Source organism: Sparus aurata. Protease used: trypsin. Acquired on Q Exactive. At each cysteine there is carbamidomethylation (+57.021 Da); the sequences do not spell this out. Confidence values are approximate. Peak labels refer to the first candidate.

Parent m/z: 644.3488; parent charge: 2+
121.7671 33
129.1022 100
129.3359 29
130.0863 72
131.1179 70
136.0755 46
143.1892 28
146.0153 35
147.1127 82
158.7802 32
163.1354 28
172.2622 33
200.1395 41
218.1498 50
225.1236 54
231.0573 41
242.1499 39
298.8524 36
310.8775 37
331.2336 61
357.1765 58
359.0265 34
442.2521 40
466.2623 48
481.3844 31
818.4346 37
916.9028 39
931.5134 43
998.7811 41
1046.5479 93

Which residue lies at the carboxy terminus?
Lysine (K).

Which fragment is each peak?
147.1127  y1 +K
218.1498  y2 +A
331.2336  y3 +L
818.4346  y7
931.5134  y8 +L
466.2623  y8++
1046.5479  y9 +D
242.1499  b2 +LQ
357.1765  b3 +D
129.1022  y1-H2O
130.0863  y1-NH3
200.1395  y2-H2O
225.1236  b2-NH3

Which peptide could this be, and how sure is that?
LQDLTDRDLAK
Match probability: 99%

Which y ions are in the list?
y1, y2, y3, y7, y8 and y9.

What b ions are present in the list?
b2 and b3.